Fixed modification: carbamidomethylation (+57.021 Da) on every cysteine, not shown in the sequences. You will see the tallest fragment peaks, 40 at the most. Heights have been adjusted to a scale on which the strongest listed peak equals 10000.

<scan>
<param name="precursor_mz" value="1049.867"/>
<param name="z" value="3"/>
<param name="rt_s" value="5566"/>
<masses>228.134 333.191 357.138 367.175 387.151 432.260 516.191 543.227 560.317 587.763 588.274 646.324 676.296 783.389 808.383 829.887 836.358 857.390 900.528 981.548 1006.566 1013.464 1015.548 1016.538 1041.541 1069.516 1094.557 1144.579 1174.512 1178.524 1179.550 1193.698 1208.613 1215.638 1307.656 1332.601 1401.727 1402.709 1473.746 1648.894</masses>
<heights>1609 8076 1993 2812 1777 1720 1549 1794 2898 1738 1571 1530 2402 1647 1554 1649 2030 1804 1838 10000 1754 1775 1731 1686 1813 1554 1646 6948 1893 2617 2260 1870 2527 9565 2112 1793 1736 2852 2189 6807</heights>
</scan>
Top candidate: VSDFSWNVKDPWTIASVAEDNILQVWK
Estimated probability: 90%
Molecular formula: C146H215N35O43
Calculated monoisotopic mass: 3146.5713 Da
Bond coverage: 9 of 26
Source protein: Chromatin assembly factor subunit c (NURF-55, B7FR44)
Protein positions: 416-442
Species: Phaeodactylum tricornutum
Neutral mass: 3146.579 Da
Stretches of unproven order: V1-N7, V8-A15, S16-V17, N21-L23, W26-K27
Ion assignments: 333.191 = y2+, 432.260 = y3+, 560.317 = y4+, 829.887 = b14-NH3++, 836.358 = b7+, 900.528 = y7+, 1015.548 = y8+, 1144.579 = y9+, 1215.638 = y10+, 1401.727 = y12+

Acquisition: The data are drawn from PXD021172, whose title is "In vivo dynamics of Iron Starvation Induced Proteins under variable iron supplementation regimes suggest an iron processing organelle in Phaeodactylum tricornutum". Species sampled: Phaeodactylum tricornutum. Sample conditions: material: cells. Proteins were subjected to digestion with trypsin. Run on Q Exactive Plus.